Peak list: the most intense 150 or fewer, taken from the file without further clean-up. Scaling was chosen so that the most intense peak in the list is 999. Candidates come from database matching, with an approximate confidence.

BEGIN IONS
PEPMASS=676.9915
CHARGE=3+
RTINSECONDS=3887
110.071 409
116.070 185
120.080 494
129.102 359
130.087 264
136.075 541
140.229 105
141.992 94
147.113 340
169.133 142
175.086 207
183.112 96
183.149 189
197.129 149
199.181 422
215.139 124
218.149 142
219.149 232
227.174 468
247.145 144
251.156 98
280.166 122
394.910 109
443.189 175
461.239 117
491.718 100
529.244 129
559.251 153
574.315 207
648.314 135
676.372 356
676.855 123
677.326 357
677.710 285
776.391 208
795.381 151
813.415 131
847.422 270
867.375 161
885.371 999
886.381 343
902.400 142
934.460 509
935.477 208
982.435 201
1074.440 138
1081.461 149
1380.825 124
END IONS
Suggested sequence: YYRESADPLSAW(+15.99)LQDAK (90%)
Modified residues: oxidation on W12
Molecular formula: C91H133N23O30
Calculated monoisotopic mass: 2027.9589 Da
Mass error: -3.1 ppm
Backbone bonds with an ion: 9 of 16
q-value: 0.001
Protein match: Plectin (Plec, Q9QXS1)
Species: Mus musculus
Precursor neutral mass: 2027.953 Da
Stretches of unproven order: Y1-D7, Q14-D15
Assignments:
147.113  y1
218.149  y2
461.239  y4
574.315  y5
776.391  y6
847.422  y7
934.460  y8
885.371  b7
443.189  b7^2
982.435  b8
491.718  b8^2
129.102  y1-H2O
130.087  y1-NH3
559.251  internal W(+15.99)LQD
136.075  imm(Y)
886.381  b7 isotope

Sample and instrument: Species in the dataset: Homo sapiens and Mus musculus. Sample details: strain: C57BL/6; material: cerebellum; genotype: wild type; extract: whole tissue lysate (8 M urea); method: Orbitrap Exploris 480. The proteins were cleaved with trypsin. Precursors were fragmented using HCD.